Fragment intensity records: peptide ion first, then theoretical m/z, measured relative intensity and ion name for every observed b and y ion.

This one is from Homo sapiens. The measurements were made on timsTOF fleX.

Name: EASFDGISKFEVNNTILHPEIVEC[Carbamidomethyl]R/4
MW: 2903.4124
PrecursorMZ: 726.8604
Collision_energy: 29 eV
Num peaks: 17
201.087 849 b(2)
435.187 247 b(4)
520.253 988 y(8)^2+
607.236 559 b(6)
633.337 988 y(10)^2+
683.861 902 y(11)^2+
712.838 677 b(13)^2+
740.882 999 y(12)^2+
769.860 730 b(14)^2+
797.904 774 y(13)^2+
807.352 741 b(8)
847.438 806 y(14)^2+
876.926 601 b(16)^2+
902.440 687 y(7)
985.494 483 y(16)^2+
1152.583 344 y(9)
1310.626 483 b(12)

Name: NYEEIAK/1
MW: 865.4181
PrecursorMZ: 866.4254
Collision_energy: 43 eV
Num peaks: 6
331.234 709 y(3)
460.277 320 y(4)
536.199 789 b(4)
589.319 749 y(5)
649.283 999 b(5)
720.320 699 b(6)

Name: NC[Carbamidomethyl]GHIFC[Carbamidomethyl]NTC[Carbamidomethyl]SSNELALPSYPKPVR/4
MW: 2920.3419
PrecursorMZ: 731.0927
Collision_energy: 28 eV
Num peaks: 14
469.161 360 b(4)
472.272 900 y(8)^2+
552.721 999 b(9)^2+
564.332 963 y(10)^2+
620.874 450 y(11)^2+
685.396 756 y(12)^2+
742.417 855 y(13)^2+
759.451 333 y(6)
829.449 414 y(15)^2+
841.311 459 b(14)^2+
909.464 360 y(16)^2+
943.536 468 y(8)
1127.657 387 y(10)
1240.741 315 y(11)

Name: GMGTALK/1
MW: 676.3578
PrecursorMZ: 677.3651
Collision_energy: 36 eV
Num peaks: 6
260.197 850 y(2)
331.234 574 y(3)
418.175 574 b(5)
489.303 999 y(5)
531.260 207 b(6)
620.344 551 y(6)

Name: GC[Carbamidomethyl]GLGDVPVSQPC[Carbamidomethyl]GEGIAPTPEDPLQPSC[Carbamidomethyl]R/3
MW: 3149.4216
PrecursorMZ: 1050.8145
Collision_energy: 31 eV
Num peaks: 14
388.165 347 b(4)
519.234 551 y(4)
560.213 765 b(6)
659.282 510 b(7)
698.830 999 y(12)^2+
734.348 826 y(13)^2+
855.403 183 b(9)
942.435 520 b(10)
1040.975 653 y(19)^2+
1070.494 602 b(11)
1148.520 459 y(21)^2+
1246.581 581 y(23)^2+
1396.653 92 y(12)
1467.690 418 y(13)